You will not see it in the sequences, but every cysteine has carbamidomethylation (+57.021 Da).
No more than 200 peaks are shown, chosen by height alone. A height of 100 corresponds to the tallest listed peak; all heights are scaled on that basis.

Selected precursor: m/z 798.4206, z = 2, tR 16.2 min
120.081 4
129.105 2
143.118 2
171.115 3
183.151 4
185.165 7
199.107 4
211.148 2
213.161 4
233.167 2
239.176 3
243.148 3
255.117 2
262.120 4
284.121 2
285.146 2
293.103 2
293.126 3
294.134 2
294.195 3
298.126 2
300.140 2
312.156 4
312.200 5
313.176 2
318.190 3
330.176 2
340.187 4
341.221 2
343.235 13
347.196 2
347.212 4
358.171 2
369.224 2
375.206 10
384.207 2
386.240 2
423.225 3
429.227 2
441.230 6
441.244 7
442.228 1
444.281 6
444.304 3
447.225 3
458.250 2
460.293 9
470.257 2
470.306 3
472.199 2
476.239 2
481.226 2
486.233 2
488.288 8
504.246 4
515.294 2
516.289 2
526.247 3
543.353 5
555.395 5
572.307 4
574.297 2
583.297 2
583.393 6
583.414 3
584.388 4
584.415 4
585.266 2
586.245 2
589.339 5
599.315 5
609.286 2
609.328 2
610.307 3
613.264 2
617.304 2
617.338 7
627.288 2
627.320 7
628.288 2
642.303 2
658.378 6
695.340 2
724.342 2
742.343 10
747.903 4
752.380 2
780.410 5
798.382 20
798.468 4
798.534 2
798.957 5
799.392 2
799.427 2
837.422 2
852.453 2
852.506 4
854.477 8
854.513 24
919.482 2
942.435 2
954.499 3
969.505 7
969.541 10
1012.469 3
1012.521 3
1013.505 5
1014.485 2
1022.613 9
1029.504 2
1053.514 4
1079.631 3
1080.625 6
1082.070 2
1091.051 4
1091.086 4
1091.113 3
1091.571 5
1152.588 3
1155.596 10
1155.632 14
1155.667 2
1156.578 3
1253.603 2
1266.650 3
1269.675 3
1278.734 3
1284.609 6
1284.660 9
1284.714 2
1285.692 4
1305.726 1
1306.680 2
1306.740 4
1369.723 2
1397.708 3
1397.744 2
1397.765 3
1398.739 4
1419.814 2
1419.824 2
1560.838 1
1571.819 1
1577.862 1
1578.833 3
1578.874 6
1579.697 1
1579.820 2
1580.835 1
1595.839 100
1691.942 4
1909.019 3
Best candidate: TPIEWDPVDVTPVK
Reliability: 99%
Modifications: none
Theoretical neutral mass: 1594.8243 Da
Precursor error: +1.5 ppm
Matched intensity: 36%
Bond coverage: 10 of 13
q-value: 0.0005
Precursor neutral mass: 1594.827 Da
Residues whose order the peaks leave open: P7-V8, P12-K14
Peak assignments: 171.12 a2, 199.11 b2, 312.16 internal-DPV, 340.19 internal-PIE, 343.24 y3, 423.23 b4-H2O, 441.23 b4, 444.28 y4, 543.35 y5, 609.33 internal-PVDVTP, 627.32 b5, 658.38 y6, 724.34 b6-H2O, 742.34 b6, 747.90 y13++, 854.51 y8, 969.54 y9, 1053.51 b9, 1155.60 y10, 1253.60 b11, 1266.65 y11-H2O, 1284.66 y11, 1397.74 y12, 1595.84 precursor

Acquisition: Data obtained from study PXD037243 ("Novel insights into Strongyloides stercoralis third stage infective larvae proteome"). Organism of origin: Strongyloides stercoralis. 10,000 iL3 lysed in RapiGest/TEAB with sonication; reduced (TCEP), alkylated (iodoacetamide), trypsin-digested, C18 cleanup. Micro-LC (Halo C18) and nano-LC (PepMap C18) with TripleTOF 5600+ DDA; searched with ProteinPilot/Mascot against S. stercoralis UniProt. Experimental condition: material: infective third-stage larvae (iL3); time: 3 days agar plate culture; extract: RapiGest SF in TEAB lysate, tryptic digest. Proteolysis was carried out with trypsin. Spectra from TripleTOF 5600.